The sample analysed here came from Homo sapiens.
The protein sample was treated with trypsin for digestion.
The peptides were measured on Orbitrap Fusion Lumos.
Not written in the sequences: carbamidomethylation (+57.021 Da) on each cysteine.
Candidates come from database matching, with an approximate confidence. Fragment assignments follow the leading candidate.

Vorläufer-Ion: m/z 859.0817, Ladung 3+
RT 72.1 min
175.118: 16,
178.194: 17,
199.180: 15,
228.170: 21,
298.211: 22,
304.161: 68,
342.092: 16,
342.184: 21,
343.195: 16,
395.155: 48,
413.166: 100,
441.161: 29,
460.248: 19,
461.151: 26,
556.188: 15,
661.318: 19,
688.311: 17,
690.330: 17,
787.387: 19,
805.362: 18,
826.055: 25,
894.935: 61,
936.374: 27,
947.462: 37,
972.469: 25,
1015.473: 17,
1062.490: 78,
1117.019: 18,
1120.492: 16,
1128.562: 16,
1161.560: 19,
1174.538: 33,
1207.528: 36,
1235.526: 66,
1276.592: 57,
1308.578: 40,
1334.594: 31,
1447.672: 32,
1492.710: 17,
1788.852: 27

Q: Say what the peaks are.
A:
* 175.118 = y1
* 304.161 = y2
* 661.318 = y5
* 936.374 = y7
* 1235.526 = y10
* 1334.594 = y11
* 1447.672 = y12
* 1788.852 = y15
* 894.935 = y15++
* 1117.019 = y19++
* 1174.538 = y20++
* 826.055 = y21+++
* 228.170 = b2
* 343.195 = b3
* 688.311 = b6
* 787.387 = b7
* 1015.473 = b9
* 1128.562 = b10
* 342.184 = int. PMI
* 461.151 = int. DTED

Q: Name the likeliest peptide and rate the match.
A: VKDTEDVPMILVGNKCDLEDER, probability 99%